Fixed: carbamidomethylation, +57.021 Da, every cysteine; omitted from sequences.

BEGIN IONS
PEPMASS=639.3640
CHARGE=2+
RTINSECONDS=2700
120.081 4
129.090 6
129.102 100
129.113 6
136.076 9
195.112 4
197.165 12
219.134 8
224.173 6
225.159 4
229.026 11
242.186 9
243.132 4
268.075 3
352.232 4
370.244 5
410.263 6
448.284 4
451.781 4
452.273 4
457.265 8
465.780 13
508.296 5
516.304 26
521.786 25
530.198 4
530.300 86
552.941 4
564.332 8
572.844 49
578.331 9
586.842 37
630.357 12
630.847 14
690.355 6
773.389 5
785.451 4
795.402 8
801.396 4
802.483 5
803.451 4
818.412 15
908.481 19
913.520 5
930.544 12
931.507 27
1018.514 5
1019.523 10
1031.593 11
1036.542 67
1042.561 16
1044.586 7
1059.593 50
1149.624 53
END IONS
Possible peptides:
  KLQLRYQEIS: 99%
Molecular formula: C57H96N16O17; Monoisotopic mass: 1276.7139 Da; Precursor error: -0.4 ppm; Explained intensity: 60%; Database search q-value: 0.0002; Taxon: Homo sapiens
Peak assignments:
129.113 immonium R
136.076 immonium Y
219.134 y2
224.173 b2-H2O
225.159 b2-NH3
242.186 b2
243.132 internal-EI
352.232 b3-H2O
370.244 b3
457.265 b7-NH3^2
465.780 b7^2
521.786 b8-NH3^2
530.300 b8^2
578.331 b9-NH3^2
586.842 b9^2
630.357 parent-H2O^2
630.847 parent-NH3^2
795.402 y6
908.481 y7
913.520 b7-NH3
930.544 b7
1019.523 y8-NH3
1031.593 a8
1036.542 y8
1042.561 b8-NH3
1059.593 b8
1149.624 y9

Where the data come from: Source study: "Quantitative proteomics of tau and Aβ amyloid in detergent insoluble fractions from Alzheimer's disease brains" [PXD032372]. Source species: Homo sapiens. The sample: material: frontal cortex; clinical group: Alzheimer's disease. Protease for the digest: Lys-N. The mass spectrometer used was Orbitrap Eclipse, with HCD as the fragmentation method.